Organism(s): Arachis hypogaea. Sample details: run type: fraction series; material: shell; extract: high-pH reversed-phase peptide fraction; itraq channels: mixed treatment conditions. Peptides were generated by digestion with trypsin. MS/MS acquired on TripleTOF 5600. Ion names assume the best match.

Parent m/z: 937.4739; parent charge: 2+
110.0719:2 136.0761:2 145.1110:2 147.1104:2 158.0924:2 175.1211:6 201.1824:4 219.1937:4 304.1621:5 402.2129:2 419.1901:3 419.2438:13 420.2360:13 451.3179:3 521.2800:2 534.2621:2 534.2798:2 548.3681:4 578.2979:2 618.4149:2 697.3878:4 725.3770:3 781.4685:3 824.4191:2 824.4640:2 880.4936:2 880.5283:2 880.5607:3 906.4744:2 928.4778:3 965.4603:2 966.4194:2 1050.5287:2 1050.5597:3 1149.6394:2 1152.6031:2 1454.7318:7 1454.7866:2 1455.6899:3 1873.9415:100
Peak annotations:
175.1211 y1+
419.2438 y3+
534.2621 y4+
906.4744 y8+
1050.5287 y10+
1454.7318 y14+
420.2360 b1+
521.2800 b2+
578.2979 b3+
725.3770 b4+
1152.6031 b9+
158.0924 y1-NH3+
402.2129 y3-NH3+
928.4778 parent-H2O++
Possible sequences:
- [iTRAQ8plex]-DTGFVGSALTSN[Deamidated]MIR (99%)
Modifications: an iTRAQ 8-plex tag on the N-terminus and deamidation on N12
Molecular formula: C73[13C]7H132N21[15N]O27S
Error: -12.0 ppm
Explained intensity: 27%
Backbone bonds with an ion: 10 of 14
Precursor neutral mass: 1872.933 Da